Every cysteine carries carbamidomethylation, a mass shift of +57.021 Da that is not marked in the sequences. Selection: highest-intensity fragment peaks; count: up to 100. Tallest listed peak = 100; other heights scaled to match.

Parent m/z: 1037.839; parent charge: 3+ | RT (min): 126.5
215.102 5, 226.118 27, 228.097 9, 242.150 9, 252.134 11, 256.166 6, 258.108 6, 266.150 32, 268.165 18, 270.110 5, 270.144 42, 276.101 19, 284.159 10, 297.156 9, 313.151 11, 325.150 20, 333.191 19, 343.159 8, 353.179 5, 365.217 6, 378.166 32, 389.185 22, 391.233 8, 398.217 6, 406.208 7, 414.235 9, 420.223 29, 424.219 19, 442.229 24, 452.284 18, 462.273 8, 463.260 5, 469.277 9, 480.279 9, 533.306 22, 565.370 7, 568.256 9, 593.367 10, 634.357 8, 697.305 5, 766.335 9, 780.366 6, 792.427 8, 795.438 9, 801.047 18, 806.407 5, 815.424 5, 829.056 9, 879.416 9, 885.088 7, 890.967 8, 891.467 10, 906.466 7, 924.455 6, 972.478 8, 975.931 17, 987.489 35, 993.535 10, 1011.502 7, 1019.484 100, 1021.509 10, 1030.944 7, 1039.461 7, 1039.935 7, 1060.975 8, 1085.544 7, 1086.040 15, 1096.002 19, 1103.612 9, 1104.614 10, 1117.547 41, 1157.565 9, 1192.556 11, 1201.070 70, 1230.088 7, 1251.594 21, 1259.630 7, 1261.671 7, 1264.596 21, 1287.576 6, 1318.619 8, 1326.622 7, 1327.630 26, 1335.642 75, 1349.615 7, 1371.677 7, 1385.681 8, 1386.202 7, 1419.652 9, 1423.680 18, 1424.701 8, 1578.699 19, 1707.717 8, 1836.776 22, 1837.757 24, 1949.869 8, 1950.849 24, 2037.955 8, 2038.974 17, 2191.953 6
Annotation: 333.191: y2; 420.223: y3; 533.306: y4; 634.357: y5; 792.427: y7; 906.466: y8; 1157.565: y10; 1578.699: y13; 1707.717: y14; 1836.776: y15; 1949.869: y16; 1039.461: y17²⁺; 1096.002: y18²⁺; 1201.070: y20²⁺; 1251.594: y21²⁺; 1335.642: y23²⁺; 343.159: b4; 442.229: b5; 1030.944: y17-NH3²⁺; 1192.556: y20-NH3²⁺; 1326.622: y23-H2O²⁺; 1424.701: y25-H2O²⁺; 228.097: b3-H2O; 325.150: b4-H2O; 424.219: b5-H2O; 414.235: a5; 252.134: internal PAT-H2O; 266.150: internal SPV-H2O; 268.165: internal VPA; 270.144: internal PAT; 284.159: internal SPV; 365.217: internal PVPA; 452.284: internal PILQ; 480.279: internal PATPI; 565.370: internal PILQL; 593.367: internal PATPIL
Proposed sequence: ASSPVPATPILQLEECCTHNNSATLSWK (99%)
Chemical formula: C133H211N37O45S2
Matched intensity: 44%
Bonds covered: 17 of 27
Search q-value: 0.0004
Order taken from the database: A1-P4, P6-A7, P9-I10, C16-T18, H19-N20, S22-A23, W27-K28

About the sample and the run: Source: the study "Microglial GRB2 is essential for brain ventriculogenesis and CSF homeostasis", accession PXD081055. Taxonomy: Mus musculus. Conditions of this sample: material: whole brain; genotype: wild type (Grb2 fl/fl control). For digestion, trypsin was used. The instrument in this experiment was Q Exactive Plus; ions were fragmented by HCD.